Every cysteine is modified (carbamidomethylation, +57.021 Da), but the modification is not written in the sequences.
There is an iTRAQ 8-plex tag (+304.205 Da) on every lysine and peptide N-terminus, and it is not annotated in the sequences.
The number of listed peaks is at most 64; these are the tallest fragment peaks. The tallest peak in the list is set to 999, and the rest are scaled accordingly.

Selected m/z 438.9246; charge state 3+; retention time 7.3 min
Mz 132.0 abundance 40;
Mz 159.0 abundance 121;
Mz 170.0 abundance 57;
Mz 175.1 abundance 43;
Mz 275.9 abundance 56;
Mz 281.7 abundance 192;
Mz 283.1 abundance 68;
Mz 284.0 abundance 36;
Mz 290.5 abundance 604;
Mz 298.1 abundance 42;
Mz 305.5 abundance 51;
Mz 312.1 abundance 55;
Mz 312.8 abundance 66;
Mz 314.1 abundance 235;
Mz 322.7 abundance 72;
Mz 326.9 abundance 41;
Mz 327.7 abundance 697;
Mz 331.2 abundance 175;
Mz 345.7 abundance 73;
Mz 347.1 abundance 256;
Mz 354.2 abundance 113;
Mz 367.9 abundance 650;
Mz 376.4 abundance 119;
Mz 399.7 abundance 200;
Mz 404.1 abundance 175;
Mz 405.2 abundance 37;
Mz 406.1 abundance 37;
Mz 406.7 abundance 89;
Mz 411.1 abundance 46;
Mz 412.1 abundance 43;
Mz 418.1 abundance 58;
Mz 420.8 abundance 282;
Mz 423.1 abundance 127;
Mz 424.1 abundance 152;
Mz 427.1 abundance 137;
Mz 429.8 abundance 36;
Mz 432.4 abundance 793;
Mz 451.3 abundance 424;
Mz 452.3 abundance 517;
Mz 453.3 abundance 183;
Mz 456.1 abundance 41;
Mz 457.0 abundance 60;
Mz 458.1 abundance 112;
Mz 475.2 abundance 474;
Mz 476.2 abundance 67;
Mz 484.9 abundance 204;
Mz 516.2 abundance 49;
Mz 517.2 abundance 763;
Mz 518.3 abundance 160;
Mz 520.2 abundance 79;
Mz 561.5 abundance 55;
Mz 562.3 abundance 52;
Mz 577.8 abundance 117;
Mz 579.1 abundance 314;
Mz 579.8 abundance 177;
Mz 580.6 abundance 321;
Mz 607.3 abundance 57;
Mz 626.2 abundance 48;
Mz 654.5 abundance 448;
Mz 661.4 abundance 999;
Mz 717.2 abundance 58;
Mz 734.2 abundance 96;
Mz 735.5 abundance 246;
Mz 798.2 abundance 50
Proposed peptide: VIHWQATR [confident, 99%]
Modified residues: only the fixed ones | Elemental formula: C53[13C]7H95N18[15N]O14 | Error: +0.7 ppm | Bonds covered: 7 of 7 | Source protein: ATP-dependent 6-phosphofructokinase subunit beta (PFK2, P16862) | Residues: 939-946 | Taxon: Saccharomyces cerevisiae | Measured neutral mass: 1313.752 Da | Order taken from the database: none
Peaks accounted for: 175.1 y1+, 347.1 y3+, 475.2 y4+, 331.2 y5++, 798.2 y6+, 399.7 y6++, 456.1 y7++, 404.1 b1+, 517.2 b2+, 654.5 b3+, 327.7 b3++, 420.8 b4++, 484.9 b5++, 520.2 b6++, 458.1 y4-NH3+, 159.0 imm. W, 405.2 b1+ iso1, 476.2 y4+ iso1, 518.3 b2+ iso1

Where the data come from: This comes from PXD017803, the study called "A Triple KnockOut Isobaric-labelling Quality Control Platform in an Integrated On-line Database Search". Sample organism: Saccharomyces cerevisiae. Peptides were generated by digestion with trypsin. Fragmentation = CID. Expect fragment mass errors of up to 0.5 m/z.